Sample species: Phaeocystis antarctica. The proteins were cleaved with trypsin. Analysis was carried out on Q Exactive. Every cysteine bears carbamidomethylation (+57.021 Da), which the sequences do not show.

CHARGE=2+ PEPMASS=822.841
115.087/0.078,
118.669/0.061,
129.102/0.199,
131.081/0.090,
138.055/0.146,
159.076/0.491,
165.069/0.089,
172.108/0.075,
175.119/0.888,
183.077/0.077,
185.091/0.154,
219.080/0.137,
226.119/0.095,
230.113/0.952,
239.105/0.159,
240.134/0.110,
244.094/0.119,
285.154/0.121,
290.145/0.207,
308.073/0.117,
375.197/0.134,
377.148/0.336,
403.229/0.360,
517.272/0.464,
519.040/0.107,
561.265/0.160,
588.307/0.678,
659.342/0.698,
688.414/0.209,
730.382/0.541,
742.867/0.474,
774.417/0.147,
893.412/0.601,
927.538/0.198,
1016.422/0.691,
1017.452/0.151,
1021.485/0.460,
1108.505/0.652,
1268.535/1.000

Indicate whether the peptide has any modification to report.
Yes. To report: oxidation on M4 and dioxidation on M8.

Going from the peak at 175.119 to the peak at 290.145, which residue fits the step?
The step is 115.026; aspartate (D) has residue mass 115.027 and matches it.

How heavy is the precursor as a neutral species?
First m/z − 1.00728, then × 2: 1643.667 Da.

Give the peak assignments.
mz,ion
175.12,y1 +R
290.15,y2 +D
403.23,y3 +L
517.27,y4 +N
588.31,y5 +A
659.34,y6 +A
730.38,y7 +A
893.41,y8 +M[Dioxidation]
1108.51,y10 +SQ
1268.54,y11 +C
159.08,b2 +SA
230.11,b3 +A
377.15,b4 +M[Oxidation]
131.08,a2
219.08,int AM[Oxidation]
308.07,int M[Oxidation]C

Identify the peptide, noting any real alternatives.
SAAM[Oxidation]CSQM[Dioxidation]AAANLDR, probability 0.90